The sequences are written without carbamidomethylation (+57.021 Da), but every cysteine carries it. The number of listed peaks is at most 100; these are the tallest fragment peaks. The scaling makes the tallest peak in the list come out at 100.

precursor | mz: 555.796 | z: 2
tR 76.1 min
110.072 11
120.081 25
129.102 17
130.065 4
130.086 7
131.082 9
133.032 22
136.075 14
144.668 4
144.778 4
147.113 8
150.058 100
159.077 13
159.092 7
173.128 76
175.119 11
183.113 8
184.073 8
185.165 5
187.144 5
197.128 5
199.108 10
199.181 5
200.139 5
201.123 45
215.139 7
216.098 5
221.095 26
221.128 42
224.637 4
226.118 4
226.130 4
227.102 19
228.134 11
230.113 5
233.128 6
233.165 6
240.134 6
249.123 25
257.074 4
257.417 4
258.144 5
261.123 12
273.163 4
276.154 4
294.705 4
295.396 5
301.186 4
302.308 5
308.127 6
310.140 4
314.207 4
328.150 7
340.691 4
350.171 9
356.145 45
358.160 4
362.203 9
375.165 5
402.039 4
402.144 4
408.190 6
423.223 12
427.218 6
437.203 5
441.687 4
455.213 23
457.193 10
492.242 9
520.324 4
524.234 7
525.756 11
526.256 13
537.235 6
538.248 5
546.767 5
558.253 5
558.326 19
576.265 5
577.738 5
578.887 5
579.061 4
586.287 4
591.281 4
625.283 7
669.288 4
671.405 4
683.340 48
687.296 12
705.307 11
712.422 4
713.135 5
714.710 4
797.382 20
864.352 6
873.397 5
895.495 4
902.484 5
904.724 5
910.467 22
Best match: SLLNPYFEK
Match confidence: 0.99
Elemental formula: C53H79N11O15 | Monoisotopic mass: 1109.5757 Da | Precursor neutral mass: 1109.577 Da | Stretches of unproven order: S1-L2
Peak identities:
173.128  a2
683.340  y5
201.123  b2
120.081  imm F
910.467  y7
797.382  y6
129.102  y1-H2O
136.075  imm Y
423.223  y3
147.113  y1
183.113  b2-H2O
130.086  y1-NH3
537.235  internal PYFE
408.190  internal PYF
258.144  y2-H2O
375.165  internal NPY
314.207  b3
276.154  y2
586.287  y4

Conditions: Organism of origin: Phaffia rhodozyma. Experimental condition: strain: CBS 6938; genotype: wild type; material: cells; time: 12 h culture; extract: K-ε-GG ubiquitin remnant peptide enrichment. The protein sample was treated with trypsin for digestion. MS instrument: Q Exactive HF-X | fragmentation: HCD.